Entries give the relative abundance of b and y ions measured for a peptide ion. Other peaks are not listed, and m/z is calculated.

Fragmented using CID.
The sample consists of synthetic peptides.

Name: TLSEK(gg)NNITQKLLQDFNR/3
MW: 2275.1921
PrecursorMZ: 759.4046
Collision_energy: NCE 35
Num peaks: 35
302.17 20 b3
431.21 10 b4
436.23 120 y3
453.25 10 y7++
517.29 50 y8++
551.26 110 y4
581.32 30 y9++
622.32 10 b10++
631.85 210 y10++
673.35 60 b5
679.32 310 y5
686.36 40 b11++
688.39 999 y11++
742.91 140 b12++
745.41 100 y12++
787.39 30 b6
792.40 250 y6
799.45 130 b13++
802.43 280 y13++
863.48 70 b14++
901.44 30 b7
905.48 140 y7
920.99 60 b15++
923.50 180 y14++
988.02 150 y15++
994.53 10 b16++
1014.52 120 b8
1031.54 729 y16++
1033.58 50 y8
1051.55 20 b17++
1088.08 10 y17++
1115.57 30 b9
1161.64 10 y9
1243.63 20 b10
1262.69 10 y10

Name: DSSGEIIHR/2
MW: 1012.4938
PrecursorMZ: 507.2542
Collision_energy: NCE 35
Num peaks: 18
175.12 290 y1
203.07 80 b2
269.68 20 y4++
312.18 529 y2
334.20 20 y5++
347.12 30 b4
362.71 220 y6++
406.22 999 y7++
425.26 699 y3
449.74 959 y8++
476.16 220 b5
538.35 589 y4
589.25 180 b6
667.39 180 y5
702.33 90 b7
724.41 470 y6
811.44 280 y7
839.39 210 b8

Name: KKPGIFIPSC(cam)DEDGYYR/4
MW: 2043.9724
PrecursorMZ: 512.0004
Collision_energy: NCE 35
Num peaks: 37
175.12 29 y1
251.13 29 y3++
279.64 43 y4++
294.53 43 b8+++
323.54 143 b9+++
336.22 29 b6++
337.15 271 y5++
338.18 328 y2
354.25 14 b3
376.88 57 b10+++
392.76 542 b7++
401.67 43 y6++
411.27 14 b4
415.22 328 b11+++
441.28 86 b8++
458.24 999 b12+++
484.80 442 b9++
496.58 428 b13+++
501.25 185 y3
539.20 43 y8++
558.27 300 y4
564.82 699 b10++
569.94 128 b15+++
622.33 328 b11++
624.29 14 b16+++
631.24 57 y10++
639.63 43 y16+++
673.29 685 y5
686.85 500 b12++
687.79 71 y11++
744.36 71 b13++
761.32 14 y12++
772.87 71 b14++
784.51 86 b7
802.34 71 y6
881.56 29 b8
917.36 43 y7

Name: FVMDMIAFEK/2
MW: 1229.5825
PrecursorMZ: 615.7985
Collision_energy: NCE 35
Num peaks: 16
247.14 240 b2
276.16 20 y2
378.18 30 b3
423.22 120 y3
493.21 140 b4
494.26 170 y4
607.34 160 y5
624.25 20 b5
737.34 80 b6
738.39 110 y6
808.37 60 b7
853.41 240 y7
955.44 30 b8
984.45 999 y8
1083.52 30 y9
1084.48 40 b9

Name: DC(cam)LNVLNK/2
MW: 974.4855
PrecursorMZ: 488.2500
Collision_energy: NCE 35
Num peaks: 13
147.11 40 y1
261.16 300 y2
276.06 450 b2
374.24 290 y3
389.15 170 b3
430.74 80 y7++
473.31 140 y4
503.19 70 b4
587.35 579 y5
602.26 260 b5
700.44 999 y6
715.34 230 b6
829.39 100 b7

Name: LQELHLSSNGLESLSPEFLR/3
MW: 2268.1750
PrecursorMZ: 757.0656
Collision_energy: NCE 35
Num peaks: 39
288.20 10 y2
331.19 30 y5++
371.19 20 b3
374.70 20 y6++
435.27 30 y3
454.75 10 b8++
484.28 20 b4
539.28 20 y9++
540.28 80 b10++
564.31 30 y4
595.82 20 y10++
596.82 110 b11++
621.34 30 b5
661.37 999 y5
681.36 30 y12++
704.86 340 b13++
724.87 20 y13++
734.42 120 b6
748.40 909 y6
761.40 20 b14++
768.39 20 y14++
804.92 480 b15++
821.45 30 b7
853.44 10 b16++
861.48 140 y7
893.46 20 y16++
908.48 20 b8
917.96 20 b17++
948.51 240 y8
950.00 120 y17++
991.50 30 b18++
1014.52 40 y18++
1022.53 20 b9
1048.04 50 b19++
1077.56 150 y9
1078.55 70 y19++
1079.55 60 b10
1192.63 50 b11
1321.67 10 b12

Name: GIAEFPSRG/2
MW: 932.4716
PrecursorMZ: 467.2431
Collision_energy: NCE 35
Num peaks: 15
171.11 140 b2
242.15 150 b3
282.15 30 y5++
319.17 40 y3
346.67 20 y6++
371.19 400 b4
382.19 290 y7++
416.23 999 y4
429.73 250 b8++
438.73 60 y8++
518.26 529 b5
563.29 789 y5
615.31 30 b6
692.34 280 y6
763.37 430 y7

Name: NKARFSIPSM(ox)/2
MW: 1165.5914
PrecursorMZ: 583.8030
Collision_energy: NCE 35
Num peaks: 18
166.05 10 y1
253.09 70 y2
314.18 10 b3
350.14 599 y3
409.24 10 b7++
457.76 30 b8++
463.22 40 y4
470.28 30 b4
501.28 50 b9++
526.78 30 y9++
617.35 10 b5
697.32 10 y6
704.38 30 b6
817.47 999 b7
853.42 30 y7
914.52 20 b8
924.46 90 y8
1001.55 20 b9

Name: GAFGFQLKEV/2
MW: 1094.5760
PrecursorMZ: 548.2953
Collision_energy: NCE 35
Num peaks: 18
247.13 235 y2
276.13 59 b3
333.16 59 b4
375.22 353 y3
425.23 176 b8++
480.22 250 b5
484.27 691 y8++
488.31 162 y4
489.76 632 b9++
519.78 88 y9++
608.28 118 b6
616.37 162 y5
721.37 470 b7
763.43 118 y6
820.46 191 y7
849.46 999 b8
967.52 44 y8
978.50 940 b9

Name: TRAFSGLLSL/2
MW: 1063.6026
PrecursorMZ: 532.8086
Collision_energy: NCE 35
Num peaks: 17
219.13 480 y2
258.16 30 b2
332.22 130 y3
367.20 20 b7++
423.75 220 b8++
445.30 40 y4
467.26 999 b9++
476.26 110 b4
502.32 30 y5
563.29 40 b5
589.36 80 y6
620.32 20 b6
733.40 340 b7
736.42 10 y7
807.46 50 y8
846.48 989 b8
933.52 130 b9